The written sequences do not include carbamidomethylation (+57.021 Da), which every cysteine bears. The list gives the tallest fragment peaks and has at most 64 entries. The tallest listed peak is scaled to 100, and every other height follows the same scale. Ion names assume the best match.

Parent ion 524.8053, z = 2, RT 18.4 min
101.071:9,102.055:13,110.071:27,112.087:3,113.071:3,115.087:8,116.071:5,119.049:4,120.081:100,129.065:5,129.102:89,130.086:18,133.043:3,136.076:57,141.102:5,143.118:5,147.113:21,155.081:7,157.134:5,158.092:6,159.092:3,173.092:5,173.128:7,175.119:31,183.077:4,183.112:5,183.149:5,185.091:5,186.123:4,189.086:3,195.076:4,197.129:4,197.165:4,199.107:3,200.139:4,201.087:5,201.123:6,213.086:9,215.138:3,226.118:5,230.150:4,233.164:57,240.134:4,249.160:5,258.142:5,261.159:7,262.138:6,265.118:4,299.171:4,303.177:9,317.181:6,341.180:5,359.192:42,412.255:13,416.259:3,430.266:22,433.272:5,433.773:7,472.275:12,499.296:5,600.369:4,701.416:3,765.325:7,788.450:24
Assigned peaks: y_1+ (147.113) | y_2+ (262.138) | y_3+ (359.192) | y_4+ (472.275) | y_5+ (600.369) | y_6+ (701.416) | y_7+ (788.450) | b_2+ (261.159) | y_1-H2O+ (129.102) | y_1-NH3+ (130.086) | y_3-H2O+ (341.180) | a_2+ (233.164) | internal-STK-H2O (299.171) | internal-STK (317.181) | internal-ISTK (430.266) | imm. F (120.081)
Match: FISTKLPDK
Confidence: confident
Alternative assignments: n/a
Chemical formula: C49H81N11O14 | Calculated mass: 1047.5964 Da | Error: -0.4 ppm | Backbone bonds with an ion: 7 of 8 | Neutral mass: 1047.596 Da | Order not shown by the fragments: F1-I2

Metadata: The sample was prepared from Homo sapiens. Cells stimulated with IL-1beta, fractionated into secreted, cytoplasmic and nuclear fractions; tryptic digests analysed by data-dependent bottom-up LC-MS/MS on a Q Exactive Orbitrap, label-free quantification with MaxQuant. The sample: strain: HUVEC (primary human umbilical vein endothelial cells); material: endothelial cells; treatment: interleukin 1-beta; extract: nuclear protein fraction; method: label-free DDA, Q Exactive. Cleaved with trypsin. Fragmentation was carried out by HCD.